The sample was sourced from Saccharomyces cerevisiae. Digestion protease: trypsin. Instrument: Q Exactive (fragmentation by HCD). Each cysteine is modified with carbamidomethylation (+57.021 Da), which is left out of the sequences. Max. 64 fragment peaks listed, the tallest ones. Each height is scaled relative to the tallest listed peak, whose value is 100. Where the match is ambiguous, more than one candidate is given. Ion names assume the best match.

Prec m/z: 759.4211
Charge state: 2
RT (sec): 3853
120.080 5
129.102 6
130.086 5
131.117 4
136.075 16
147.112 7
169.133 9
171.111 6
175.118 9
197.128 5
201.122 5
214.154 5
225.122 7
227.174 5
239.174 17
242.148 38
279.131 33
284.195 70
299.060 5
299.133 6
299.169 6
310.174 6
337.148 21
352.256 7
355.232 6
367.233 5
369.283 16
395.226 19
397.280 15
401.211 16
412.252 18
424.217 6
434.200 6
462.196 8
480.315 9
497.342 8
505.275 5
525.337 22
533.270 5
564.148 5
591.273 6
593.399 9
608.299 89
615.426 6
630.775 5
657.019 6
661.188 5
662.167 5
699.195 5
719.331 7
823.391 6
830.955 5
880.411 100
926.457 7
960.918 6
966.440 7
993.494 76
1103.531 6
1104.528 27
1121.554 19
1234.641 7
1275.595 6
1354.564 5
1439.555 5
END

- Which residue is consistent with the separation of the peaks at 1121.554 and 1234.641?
  Between the peaks lies a gap of 113.087, matching leucine or isoleucine (L/I), for which the residue mass is 113.084.

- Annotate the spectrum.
  y1 +K: 147.112
y2 +Y: 310.174
y3 +N: 424.217
y5 +PS: 608.299
y7 +SQ: 823.391
y8 +G: 880.411
y9 +I: 993.494
y10 +Q: 1121.554
y11 +L: 1234.641
b2 +LG: 171.111
b3 +I: 284.195
b4 +L: 397.280
b5 +Q: 525.337
y1-H2O: 129.102
y1-NH3: 130.086
y5-NH3: 591.273
y6-NH3: 719.331
y10-H2O: 1103.531
y10-NH3: 1104.528
a4: 369.283
a5: 497.342
int. LQ-CO: 214.154
int. IL: 227.174
int. LQ: 242.148
int. PSN: 299.133
int. QIG: 299.169
int. ILQ: 355.232
int. GILQ: 412.252
int. PSNY: 462.196
imm(Y): 136.075

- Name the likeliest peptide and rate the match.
  LGILQIGSQPSNYK (99%)

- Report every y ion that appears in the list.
  y1, y2, y3, y5, y7, y8, y9, y10 and y11.